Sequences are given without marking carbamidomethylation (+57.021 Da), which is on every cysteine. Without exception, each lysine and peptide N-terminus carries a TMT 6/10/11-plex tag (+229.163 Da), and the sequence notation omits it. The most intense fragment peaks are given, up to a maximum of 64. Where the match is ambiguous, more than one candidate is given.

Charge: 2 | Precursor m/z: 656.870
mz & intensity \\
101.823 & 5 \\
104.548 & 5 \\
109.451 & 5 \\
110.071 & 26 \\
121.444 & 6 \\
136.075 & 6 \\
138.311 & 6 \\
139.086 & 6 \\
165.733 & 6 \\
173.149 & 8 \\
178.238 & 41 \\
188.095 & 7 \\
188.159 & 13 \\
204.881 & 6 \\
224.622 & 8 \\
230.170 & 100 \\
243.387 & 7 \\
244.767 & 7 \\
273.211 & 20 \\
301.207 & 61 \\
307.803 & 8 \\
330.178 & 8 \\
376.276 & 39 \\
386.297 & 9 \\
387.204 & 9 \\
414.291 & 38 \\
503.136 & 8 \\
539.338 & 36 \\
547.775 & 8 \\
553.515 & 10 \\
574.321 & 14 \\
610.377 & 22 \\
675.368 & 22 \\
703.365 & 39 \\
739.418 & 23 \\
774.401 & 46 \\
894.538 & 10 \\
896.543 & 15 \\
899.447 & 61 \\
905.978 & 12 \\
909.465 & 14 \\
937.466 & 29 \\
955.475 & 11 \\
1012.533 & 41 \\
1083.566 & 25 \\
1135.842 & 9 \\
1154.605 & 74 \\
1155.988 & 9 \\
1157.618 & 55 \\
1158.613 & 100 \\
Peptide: AICEAYK
Estimated probability: 99%
Matched intensity: 54%
Protein: Annexin (ANXA6, A0ABI7Y8N5)
Residues: 539-545
Protein's organism: Felis catus
Neutral mass: 1311.725 Da
Residues the ladder does not order: none
Matched peaks:
230.170,intact tag
899.447,y(5)
301.207,b(1)
774.401,b(5)
1012.533,y(6)
703.365,b(4)
376.276,y(1)
414.291,b(2)
539.338,y(2)
937.466,b(6)
739.418,y(4)
675.368,a(4)
610.377,y(3)
273.211,a(1)
574.321,b(3)
909.465,a(6)
386.297,a(2)
136.075,immonium Y

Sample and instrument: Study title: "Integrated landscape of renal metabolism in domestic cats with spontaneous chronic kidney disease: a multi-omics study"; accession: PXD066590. The specimen is from Felis catus. Experimental condition: material: kidney medulla. Enzyme used for proteolysis: trypsin. Mass spectrometer: Orbitrap Fusion Lumos.